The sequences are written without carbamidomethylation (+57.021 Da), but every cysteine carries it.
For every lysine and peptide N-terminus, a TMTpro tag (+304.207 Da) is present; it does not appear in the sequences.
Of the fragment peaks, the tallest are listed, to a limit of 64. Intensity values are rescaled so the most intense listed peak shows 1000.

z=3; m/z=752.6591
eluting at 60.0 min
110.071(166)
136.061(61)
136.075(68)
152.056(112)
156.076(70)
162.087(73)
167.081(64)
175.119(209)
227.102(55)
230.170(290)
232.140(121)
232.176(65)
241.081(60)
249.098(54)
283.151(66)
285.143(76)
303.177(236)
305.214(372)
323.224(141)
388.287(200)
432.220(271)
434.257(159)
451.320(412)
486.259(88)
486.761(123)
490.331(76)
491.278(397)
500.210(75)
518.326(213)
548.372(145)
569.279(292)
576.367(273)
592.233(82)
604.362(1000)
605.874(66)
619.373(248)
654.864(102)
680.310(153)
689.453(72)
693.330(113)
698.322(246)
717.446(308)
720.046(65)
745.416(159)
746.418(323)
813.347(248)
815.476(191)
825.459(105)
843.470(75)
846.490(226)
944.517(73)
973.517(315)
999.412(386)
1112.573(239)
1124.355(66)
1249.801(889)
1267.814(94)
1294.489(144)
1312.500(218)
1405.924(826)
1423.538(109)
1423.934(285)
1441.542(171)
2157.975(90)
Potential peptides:
1) EGLLEES[+79.9663]DGEDEHEAGR [confident, 99%]
Theoretical neutral mass: 2254.9552 Da; Precursor error: +0.1 ppm; Intensity explained: 45%; Bond coverage: 13 of 16; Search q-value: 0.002; Protein's organism: Mus musculus; Neutral mass: 2254.955 Da; Residues whose order the peaks leave open: E6-D8, G9-E10
Fragment annotation:
b3	604.362
b2	491.278
y9	999.412
whole tag	305.214
b4	717.446
y5	569.279
a3	576.367
y4	432.220
y7	813.347
y6	698.322
y3	303.177
b5	846.490
y12-H3PO4	1312.500
y1	175.119
y13-H3PO4	1441.542
imm(H)	110.071
b1	434.257
y6-H2O	680.310
y2	232.140
y11-H3PO4^2	592.233
y5^2	285.143
y9^2	500.210
a4	689.453

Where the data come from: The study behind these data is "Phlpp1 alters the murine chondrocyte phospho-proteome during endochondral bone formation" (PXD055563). organism=Mus musculus. Sample conditions: material: chondrocytes; extract: phosphopeptide enriched (Fe-NTA); fraction: 12. Digestion was done with trypsin. The mass spectrometer used for acquisition was Orbitrap Fusion Lumos.